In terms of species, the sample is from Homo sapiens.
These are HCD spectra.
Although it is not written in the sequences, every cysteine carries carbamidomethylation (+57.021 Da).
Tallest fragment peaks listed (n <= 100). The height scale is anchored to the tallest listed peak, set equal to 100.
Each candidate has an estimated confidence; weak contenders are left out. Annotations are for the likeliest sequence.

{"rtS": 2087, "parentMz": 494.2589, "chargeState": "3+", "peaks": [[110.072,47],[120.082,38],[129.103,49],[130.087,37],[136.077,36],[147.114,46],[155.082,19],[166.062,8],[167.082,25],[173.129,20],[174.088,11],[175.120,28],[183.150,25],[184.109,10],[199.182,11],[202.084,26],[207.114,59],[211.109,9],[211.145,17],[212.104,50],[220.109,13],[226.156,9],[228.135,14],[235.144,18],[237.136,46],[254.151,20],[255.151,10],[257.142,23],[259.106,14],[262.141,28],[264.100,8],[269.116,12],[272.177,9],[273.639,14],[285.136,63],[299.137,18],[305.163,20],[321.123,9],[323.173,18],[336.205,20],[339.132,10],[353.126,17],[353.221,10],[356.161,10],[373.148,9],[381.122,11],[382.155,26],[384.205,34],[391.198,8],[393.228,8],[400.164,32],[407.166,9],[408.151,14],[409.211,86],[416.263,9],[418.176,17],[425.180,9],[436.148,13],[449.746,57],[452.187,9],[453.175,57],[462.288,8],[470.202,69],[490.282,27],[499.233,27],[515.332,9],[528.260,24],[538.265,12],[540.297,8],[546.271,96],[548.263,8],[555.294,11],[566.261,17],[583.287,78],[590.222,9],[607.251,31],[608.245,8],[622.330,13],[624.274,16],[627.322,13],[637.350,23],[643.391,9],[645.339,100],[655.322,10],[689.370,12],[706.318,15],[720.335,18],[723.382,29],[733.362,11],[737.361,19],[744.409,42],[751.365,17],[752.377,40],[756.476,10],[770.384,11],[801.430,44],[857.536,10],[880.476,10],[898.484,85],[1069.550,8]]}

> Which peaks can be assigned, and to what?
147.11 is y1 +K, 262.14 is y2 +D, 409.21 is y3 +F, 546.27 is y4 +H, 273.64 is y4^2, 645.34 is y5 +V, 323.17 is y5^2, 744.41 is y6 +V, 801.43 is y7 +G, 898.48 is y8 +P, 449.75 is y8^2, 1069.55 is y10 +GN, 211.15 is b2 +LP, 583.29 is b6, 737.36 is b8 +PG, 129.10 is y1-H2O, 130.09 is y1-NH3, 391.20 is y3-H2O, 528.26 is y4-H2O, 880.48 is y8-H2O, 566.26 is b6-NH3, 720.34 is b8-NH3, 183.15 is a2, 555.29 is a6, 155.08 is int. PG, 174.09 is int. NS-CO, 184.11 is int. PN-CO, 202.08 is int. NS, 212.10 is int. PN, 237.14 is int. VH, 254.15 is int. PGV, 257.14 is int. HF-CO, 259.11 is int. NSG, 285.14 is int. HF, 299.14 is int. PNS, 336.21 is int. VVH, 353.22 is int. PGVV, 356.16 is int. PNSG, 373.15 is int. NSGN, 384.21 is int. VHF, 393.23 is int. GVVH, 400.16 is int. HFD, 470.20 is int. PNSGN, 490.28 is int. PGVVH, 499.23 is int. VHFD, 637.35 is int. PGVVHF, 110.07 is imm(H), 120.08 is imm(F)

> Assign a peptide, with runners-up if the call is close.
1. LPNSGNPGVVHFDK 0.99

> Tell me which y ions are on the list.
y1, y2, y3, y4, y5, y6, y7, y8 and y10.

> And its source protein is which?
Matrix metalloproteinase-26 (MMP26, Q9NRE1), residues 176 to 189.

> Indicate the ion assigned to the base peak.
The peak at m/z 645.339 belongs to y5, i.e. the last 5 residues (VHFDK), charge 1+.

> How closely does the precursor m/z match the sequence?
Referenced to the computed m/z of 494.2563, the error is +5.3 ppm.